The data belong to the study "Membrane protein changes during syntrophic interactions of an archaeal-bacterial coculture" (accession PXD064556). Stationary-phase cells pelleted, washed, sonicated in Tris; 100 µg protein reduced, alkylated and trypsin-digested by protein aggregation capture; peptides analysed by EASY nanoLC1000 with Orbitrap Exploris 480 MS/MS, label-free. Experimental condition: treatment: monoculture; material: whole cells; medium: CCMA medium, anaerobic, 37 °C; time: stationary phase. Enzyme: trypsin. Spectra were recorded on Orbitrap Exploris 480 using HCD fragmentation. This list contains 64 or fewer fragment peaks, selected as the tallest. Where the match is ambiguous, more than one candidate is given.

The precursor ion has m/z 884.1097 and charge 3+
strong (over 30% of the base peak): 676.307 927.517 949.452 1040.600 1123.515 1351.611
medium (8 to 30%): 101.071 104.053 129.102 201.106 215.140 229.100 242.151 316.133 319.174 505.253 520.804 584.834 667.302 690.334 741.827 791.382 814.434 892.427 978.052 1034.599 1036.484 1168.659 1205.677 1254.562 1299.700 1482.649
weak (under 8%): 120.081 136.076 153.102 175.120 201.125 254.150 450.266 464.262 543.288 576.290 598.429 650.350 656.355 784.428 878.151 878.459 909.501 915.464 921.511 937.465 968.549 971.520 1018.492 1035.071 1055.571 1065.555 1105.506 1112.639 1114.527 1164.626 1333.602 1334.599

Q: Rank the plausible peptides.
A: LSALKGDEILQMPMSSGTTNAWGSR [0.99]

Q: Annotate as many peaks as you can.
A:
175.120 → y1
319.174 → y3
505.253 → y4
576.290 → y5
690.334 → y6
791.382 → y7
892.427 → y8
949.452 → y9
1036.484 → y10
1123.515 → y11
1254.562 → y12
1351.611 → y13
676.307 → y13^2
1482.649 → y14
741.827 → y14^2
201.125 → b2
814.434 → b8
927.517 → b9
464.262 → b9^2
1040.600 → b10
520.804 → b10^2
1168.659 → b11
584.834 → b11^2
1299.700 → b12
650.350 → b12^2
1105.506 → y11-H2O
1333.602 → y13-H2O
667.302 → y13-H2O^2
254.150 → b3-H2O
909.501 → b9-H2O
201.106 → MP-CO internal
229.100 → MP internal
242.151 → LQ internal
316.133 → PMS internal
101.071 → imm Q
104.053 → imm M
1334.599 → y13-H2O isotope

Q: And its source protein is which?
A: Acetyl-CoA decarbonylase/synthase complex subunit delta (cdhD, Q6LYL0, Methanococcus maripaludis), residues 288 to 312.

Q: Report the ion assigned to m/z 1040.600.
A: Identity of m/z 1040.600: b10 - the first 10 residues (LSALKGDEIL), charge 1+.